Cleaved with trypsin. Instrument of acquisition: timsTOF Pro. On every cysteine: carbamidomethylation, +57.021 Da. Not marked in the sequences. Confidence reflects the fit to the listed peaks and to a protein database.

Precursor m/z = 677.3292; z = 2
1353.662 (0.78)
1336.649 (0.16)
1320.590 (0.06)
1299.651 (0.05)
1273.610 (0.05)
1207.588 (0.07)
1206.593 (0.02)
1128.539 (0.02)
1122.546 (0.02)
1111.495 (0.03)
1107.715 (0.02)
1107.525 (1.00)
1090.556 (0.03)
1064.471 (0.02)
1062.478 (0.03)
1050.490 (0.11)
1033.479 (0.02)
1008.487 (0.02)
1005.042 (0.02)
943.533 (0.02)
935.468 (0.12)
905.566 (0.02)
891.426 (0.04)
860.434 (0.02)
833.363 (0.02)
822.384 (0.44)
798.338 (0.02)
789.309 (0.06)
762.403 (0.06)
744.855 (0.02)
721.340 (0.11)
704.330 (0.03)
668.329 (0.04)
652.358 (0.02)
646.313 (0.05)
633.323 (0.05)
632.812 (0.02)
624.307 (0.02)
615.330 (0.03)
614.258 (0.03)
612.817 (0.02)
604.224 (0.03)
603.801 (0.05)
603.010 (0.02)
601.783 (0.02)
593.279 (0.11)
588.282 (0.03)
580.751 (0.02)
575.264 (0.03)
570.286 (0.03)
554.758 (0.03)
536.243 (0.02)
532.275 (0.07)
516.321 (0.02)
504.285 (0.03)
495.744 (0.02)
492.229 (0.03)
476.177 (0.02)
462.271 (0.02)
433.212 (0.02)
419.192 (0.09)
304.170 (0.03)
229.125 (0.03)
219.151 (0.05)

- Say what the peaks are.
  219.151	a2
304.170	b3
419.192	b4
492.229	y4
504.285	a5
532.275	b5
575.264	y5-H2O
593.279	y5
603.801	y11 2+
633.323	b6
668.329	precursor-H2O 2+
721.340	y6
822.384	y7
935.468	y8
1033.479	y9-NH3
1050.490	y9
1107.525	y10
1206.593	y11
1353.662	precursor

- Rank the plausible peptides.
  FVGDITQTESEK (confident, 99%)